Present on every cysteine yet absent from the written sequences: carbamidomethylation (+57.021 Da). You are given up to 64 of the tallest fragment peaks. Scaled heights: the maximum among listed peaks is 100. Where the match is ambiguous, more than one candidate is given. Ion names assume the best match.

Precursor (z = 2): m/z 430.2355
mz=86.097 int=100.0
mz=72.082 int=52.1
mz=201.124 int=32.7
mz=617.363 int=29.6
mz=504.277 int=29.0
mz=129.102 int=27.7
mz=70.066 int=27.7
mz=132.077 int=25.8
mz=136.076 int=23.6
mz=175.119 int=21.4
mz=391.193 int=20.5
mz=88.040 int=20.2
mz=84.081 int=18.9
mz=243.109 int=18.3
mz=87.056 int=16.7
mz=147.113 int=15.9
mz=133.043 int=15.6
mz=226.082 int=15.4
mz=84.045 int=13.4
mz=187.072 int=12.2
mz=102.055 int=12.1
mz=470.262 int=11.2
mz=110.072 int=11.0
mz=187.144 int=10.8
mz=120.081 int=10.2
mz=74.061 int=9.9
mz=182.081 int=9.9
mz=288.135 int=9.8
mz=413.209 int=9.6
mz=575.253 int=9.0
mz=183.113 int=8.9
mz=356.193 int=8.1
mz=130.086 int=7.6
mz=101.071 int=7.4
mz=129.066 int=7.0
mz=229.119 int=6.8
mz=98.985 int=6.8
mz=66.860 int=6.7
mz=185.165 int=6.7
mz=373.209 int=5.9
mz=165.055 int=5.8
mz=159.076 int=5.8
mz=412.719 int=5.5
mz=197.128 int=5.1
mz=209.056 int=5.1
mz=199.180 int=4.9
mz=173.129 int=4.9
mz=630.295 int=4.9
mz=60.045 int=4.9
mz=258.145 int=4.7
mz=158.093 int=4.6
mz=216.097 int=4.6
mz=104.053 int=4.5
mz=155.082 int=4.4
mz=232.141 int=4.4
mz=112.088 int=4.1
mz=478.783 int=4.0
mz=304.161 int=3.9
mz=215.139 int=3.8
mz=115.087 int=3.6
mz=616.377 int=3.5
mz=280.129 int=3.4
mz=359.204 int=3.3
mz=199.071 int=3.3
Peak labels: 175.119 is y1 | 304.161 is y2 | 391.193 is y3 | 504.277 is y4 | 617.363 is y5 | 243.109 is b2 | 356.193 is b3 | 158.093 is y1-NH3 | 226.082 is b2-NH3 | 87.056 is a1 | 60.045 is immonium S | 84.045 is immonium E-H2O | 86.097 is immonium L/I | 101.071 is immonium Q | 102.055 is immonium E | 112.088 is immonium R-NH3
Putative peptide: NQLLSER (prob. 0.65); or NQLISER (prob. 0.35)
The I/L forms fit the peaks equally well.

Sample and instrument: Species: Giardia lamblia ATCC 50803. Conditions of this sample: material: trophozoite cells; medium: TYI-S-33; strain: WB-C6; genotype: parental, metronidazole sensitive. Cleaved with trypsin. The peptide ions were fragmented by HCD; the mass spectrometer was Q Exactive Plus.